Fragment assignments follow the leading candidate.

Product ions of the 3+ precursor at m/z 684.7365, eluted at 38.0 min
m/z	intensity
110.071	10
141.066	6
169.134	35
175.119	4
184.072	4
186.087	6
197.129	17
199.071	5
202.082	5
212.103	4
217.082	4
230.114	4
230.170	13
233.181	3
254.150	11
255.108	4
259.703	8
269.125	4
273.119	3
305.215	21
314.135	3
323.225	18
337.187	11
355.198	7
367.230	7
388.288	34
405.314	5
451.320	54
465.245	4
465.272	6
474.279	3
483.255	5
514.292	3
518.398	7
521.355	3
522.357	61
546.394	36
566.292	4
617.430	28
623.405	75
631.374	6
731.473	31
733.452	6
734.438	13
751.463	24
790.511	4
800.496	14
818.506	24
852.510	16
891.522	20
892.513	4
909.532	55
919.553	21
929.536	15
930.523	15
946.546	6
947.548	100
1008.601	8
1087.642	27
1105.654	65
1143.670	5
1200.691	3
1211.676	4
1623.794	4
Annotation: [(169.134, "int(PV-CO)"), (184.072, "int(NS-H2O)"), (186.087, "int(AN)"), (197.129, "int(PV)"), (199.071, "int(SE-H2O)"), (202.082, "int(NS)"), (212.103, "int(TQ-H2O)"), (217.082, "int(SE)"), (230.114, "int(TQ)"), (254.150, "int(PVG)"), (255.108, "int(ANS-H2O)"), (273.119, "int(ANS)"), (305.215, "tag ion"), (314.135, "int(SEP)"), (355.198, "int(PVGT)"), (367.230, "y4-H2O^2+"), (405.314, "a1"), (451.320, "y1"), (465.272, "b6-H2O^2+"), (474.279, "b6^2+"), (483.255, "int(PVGTQ)"), (514.292, "b7-NH3^2+"), (518.398, "a2"), (522.357, "y2"), (546.394, "b2"), (617.430, "b3"), (623.405, "y3"), (731.473, "b4"), (733.452, "y4-H2O"), (734.438, "y4-NH3"), (751.463, "y4"), (790.511, "a5"), (800.496, "b5-H2O"), (818.506, "b5"), (852.510, "y5"), (891.522, "y6-H2O"), (892.513, "y6-NH3"), (909.532, "y6"), (919.553, "a6"), (929.536, "b6-H2O"), (930.523, "b6-NH3"), (947.548, "b6"), (1008.601, "y7"), (1087.642, "y8-H2O"), (1105.654, "y8"), (1143.670, "b8"), (1200.691, "b9")]
Best hit: K(+304.21)LANSEPVGTQTAK(+304.21)
Assignment confidence: fairly high, 95%
Not ruled out: (+304.21)-KLANSEPVGTQTAK(+304.21) (very low, 5%)
Modifications: a TMTpro tag on K1 and a TMTpro tag on K14
Chemical formula: C77[13C]14H156N20[15N]4O28
Calculated mass: 2051.1872 Da
Matched intensity: 86%
Backbone bonds with an ion: 12 of 13
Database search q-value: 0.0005
From protein: Microtubule-actin cross-linking factor 1 (Macf1, D3ZHV2)
Location: 3408-3421

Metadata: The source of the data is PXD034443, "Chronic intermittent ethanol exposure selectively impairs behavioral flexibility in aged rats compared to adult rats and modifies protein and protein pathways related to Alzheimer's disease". Biological source: Rattus norvegicus. Sample details: material: hippocampus; time: young adult (8 weeks old at start); tmt mix: ethanol gavage and water gavage rats; fraction: 1. The peptides result from digestion with trypsin. Tandem mass spectra were obtained on Q Exactive HF.